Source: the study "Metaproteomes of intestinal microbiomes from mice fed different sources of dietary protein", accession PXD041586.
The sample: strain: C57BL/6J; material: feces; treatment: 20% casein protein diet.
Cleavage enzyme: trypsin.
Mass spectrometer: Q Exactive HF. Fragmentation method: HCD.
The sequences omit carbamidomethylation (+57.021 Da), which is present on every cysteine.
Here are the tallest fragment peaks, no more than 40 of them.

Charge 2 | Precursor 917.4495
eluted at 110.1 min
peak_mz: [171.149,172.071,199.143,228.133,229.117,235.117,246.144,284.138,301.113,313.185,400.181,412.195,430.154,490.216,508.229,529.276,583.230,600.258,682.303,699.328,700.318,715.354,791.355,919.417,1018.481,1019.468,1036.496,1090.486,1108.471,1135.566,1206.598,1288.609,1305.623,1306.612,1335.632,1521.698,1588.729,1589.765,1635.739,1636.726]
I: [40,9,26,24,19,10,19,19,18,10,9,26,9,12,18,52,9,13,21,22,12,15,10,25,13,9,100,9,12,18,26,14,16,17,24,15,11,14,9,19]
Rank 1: VVNGEEAVPHSWPWQV
Conf.: firm, 99%
Mods: none | Elemental formula: C85H120N22O24 | Theoretical neutral mass: 1832.8846 Da | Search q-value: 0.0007 | Neutral mass: 1832.884 Da | Peptide ends: one end was not made by the enzyme
What each peak is: [(171.149, "a2"), (172.071, "internal-NG"), (199.143, "b2"), (228.133, "y2-H2O"), (229.117, "y2-NH3"), (235.117, "internal-PH"), (246.144, "y2"), (284.138, "internal-WP"), (301.113, "internal-NGE"), (313.185, "b3"), (400.181, "internal-VNGE"), (412.195, "internal-PWQ"), (430.154, "internal-NGEE"), (508.229, "internal-PHSW"), (529.276, "y4"), (682.303, "b7-NH3"), (699.328, "b7"), (715.354, "y5"), (791.355, "internal-PHSWPW"), (1018.481, "y8-H2O"), (1019.468, "y8-NH3"), (1036.496, "y8"), (1135.566, "y9"), (1206.598, "y10"), (1305.623, "b12"), (1335.632, "y11"), (1521.698, "y13"), (1588.729, "b14"), (1635.739, "y14")]